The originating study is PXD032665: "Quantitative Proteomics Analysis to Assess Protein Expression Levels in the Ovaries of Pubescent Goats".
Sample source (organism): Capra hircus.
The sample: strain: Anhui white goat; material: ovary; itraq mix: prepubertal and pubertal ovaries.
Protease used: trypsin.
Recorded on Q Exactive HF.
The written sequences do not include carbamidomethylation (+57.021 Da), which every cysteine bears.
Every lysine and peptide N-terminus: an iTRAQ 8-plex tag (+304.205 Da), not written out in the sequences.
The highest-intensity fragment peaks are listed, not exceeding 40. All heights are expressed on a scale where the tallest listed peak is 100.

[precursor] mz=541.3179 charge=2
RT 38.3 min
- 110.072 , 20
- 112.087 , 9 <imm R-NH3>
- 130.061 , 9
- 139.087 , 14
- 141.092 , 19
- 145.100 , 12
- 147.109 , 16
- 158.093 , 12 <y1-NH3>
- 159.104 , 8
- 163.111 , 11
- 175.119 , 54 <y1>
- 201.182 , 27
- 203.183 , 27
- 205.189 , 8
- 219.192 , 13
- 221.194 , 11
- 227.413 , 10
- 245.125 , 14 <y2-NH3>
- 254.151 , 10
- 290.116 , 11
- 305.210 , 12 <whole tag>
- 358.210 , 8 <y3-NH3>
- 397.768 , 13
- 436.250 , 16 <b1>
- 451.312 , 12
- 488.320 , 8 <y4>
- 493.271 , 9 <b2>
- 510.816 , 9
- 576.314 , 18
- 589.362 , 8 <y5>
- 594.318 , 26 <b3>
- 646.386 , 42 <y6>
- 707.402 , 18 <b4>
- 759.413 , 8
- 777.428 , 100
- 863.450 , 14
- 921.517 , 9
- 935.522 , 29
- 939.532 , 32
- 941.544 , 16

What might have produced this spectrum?
MGTLLSR [firm]

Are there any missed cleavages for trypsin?
No, none.